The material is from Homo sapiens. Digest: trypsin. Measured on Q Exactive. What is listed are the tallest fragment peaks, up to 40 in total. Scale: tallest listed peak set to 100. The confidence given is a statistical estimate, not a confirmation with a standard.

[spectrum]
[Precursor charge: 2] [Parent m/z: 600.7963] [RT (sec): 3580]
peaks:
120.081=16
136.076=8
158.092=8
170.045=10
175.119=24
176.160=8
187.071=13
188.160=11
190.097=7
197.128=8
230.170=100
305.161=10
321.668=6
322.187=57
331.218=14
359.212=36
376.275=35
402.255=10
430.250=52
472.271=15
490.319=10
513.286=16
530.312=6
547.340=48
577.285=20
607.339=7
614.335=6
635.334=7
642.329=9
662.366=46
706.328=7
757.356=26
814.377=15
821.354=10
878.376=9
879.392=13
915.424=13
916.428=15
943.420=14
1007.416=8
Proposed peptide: (+229.16)-GGQYEN(+0.98)FR
Confidence: 99%
Could also be: none
Formula: C50[13C]4H78N13[15N]O17 | Monoisotopic mass: 1199.5774 Da | Error: +0.5 ppm | Bond coverage: 4 of 7 | Protein's organism: Homo sapiens | Stretches of unproven order: G1-Q3, E5-N6
Fragment annotation: 120.08 is imm F, 136.08 is imm Y, 158.09 is y1-NH3, 175.12 is y1, 230.17 is whole tag, 305.16 is y2-NH3, 322.19 is y2, 472.27 is b3, 607.34 is a4, 635.33 is b4